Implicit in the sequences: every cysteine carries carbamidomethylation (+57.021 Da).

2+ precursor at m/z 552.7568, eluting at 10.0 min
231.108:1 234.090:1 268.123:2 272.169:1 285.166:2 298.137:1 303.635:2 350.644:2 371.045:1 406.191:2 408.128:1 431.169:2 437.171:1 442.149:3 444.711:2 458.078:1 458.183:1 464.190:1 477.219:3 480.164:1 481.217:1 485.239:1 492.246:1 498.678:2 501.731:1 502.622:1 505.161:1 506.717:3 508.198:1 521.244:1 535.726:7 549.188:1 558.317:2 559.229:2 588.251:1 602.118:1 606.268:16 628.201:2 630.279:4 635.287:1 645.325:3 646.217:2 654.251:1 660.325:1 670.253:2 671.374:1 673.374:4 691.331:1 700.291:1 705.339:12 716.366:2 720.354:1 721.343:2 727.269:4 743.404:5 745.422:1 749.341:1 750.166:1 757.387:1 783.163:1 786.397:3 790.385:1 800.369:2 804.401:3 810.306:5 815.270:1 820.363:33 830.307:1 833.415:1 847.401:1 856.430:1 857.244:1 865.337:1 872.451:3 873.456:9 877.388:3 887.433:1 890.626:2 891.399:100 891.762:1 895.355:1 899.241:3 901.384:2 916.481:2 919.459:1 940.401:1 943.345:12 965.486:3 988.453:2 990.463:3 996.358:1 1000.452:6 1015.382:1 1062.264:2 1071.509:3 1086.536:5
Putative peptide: NVADVEASGDK
Confidence in the match: 99%
Elemental formula: C44H73N13O20
Calculated monoisotopic mass: 1103.5095 Da
Taxon: Periconia digitata
Precursor neutral mass: 1103.499 Da
Order not fixed by the main ion series: E6-A7, S8-K11
Explained peaks:
- b3-NH3, 268.123
- y6^2, 303.635
- y4, 406.191
- y6-H2O, 588.251
- y6, 606.268
- y7, 705.339
- y8, 820.363
- y9, 891.399
- b10-H2O, 940.401
- y10, 990.463

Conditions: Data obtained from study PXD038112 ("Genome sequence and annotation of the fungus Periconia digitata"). Species: Periconia digitata. The sample: strain: Y3 (CNCM I-4278); material: mycelium. The digest was prepared with trypsin. The mass spectrometer used for acquisition was timsTOF Pro.